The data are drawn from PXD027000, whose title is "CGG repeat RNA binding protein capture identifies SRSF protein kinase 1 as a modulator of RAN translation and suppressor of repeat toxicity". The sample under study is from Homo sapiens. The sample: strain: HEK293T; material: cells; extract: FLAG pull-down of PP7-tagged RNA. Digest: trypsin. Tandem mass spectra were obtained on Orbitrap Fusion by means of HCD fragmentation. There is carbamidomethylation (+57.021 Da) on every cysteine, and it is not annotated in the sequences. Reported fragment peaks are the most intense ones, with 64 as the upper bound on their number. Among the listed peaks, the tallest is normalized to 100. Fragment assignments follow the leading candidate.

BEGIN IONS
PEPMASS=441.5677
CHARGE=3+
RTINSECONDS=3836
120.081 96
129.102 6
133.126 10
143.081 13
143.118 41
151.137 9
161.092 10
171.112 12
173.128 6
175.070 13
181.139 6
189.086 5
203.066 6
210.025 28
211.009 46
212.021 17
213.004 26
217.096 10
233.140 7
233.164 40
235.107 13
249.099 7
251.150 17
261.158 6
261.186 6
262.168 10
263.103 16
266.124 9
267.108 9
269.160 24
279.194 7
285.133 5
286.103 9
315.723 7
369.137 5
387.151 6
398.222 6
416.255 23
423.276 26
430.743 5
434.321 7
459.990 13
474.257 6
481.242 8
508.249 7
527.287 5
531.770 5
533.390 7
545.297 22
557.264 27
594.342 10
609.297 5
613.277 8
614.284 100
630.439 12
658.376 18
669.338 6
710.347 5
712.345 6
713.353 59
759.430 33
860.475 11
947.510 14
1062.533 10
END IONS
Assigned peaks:
151.137  y1 +K(+4.03)
279.194  y2 +Q
416.255  y3 +H
545.297  y4 +E
658.376  y5 +L
759.430  y6 +T
860.475  y7 +T
430.743  y7(2+)
947.510  y8 +S
474.257  y8(2+)
1062.533  y9 +D
531.770  y9(2+)
261.158  b2 +LF
133.126  y1-18
261.186  y2-18
262.168  y2-17
527.287  y4-18
233.164  a2
481.242  internal TLEH
508.249  internal LEHQ
120.081  Imm-F
Candidate peptides:
1. LFDSTTLEHQK(+4.03), near certain, 99%
Chemical formula: C58H87[2H]4N15O20
Calculated monoisotopic mass: 1321.6816 Da
Bonds covered: 9 of 10
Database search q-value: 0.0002
Protein's organism: Homo sapiens
Residues whose order the peaks leave open: L1-F2